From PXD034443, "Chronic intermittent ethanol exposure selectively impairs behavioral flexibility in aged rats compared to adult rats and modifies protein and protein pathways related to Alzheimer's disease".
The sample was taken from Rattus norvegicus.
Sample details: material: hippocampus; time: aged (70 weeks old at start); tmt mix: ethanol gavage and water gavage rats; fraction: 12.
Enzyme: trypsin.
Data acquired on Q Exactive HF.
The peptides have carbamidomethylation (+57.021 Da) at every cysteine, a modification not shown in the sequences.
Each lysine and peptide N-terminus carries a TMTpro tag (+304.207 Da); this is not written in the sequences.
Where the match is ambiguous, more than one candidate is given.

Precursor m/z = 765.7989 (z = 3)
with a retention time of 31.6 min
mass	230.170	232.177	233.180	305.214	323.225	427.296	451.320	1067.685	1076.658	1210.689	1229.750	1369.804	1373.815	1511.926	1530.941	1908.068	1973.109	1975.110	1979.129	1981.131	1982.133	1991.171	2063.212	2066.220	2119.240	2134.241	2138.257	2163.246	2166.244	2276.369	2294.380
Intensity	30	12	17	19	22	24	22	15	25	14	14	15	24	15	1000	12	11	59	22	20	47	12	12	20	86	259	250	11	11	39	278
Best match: AKEEGSW(+15.99)KK
Confidence in the match: tentative
Neutral mass: 2294.375 Da
Identified fragments:
tag ion 305.214
y1 451.320
y3-H2O 1067.685
b6 1210.689
y5 1229.750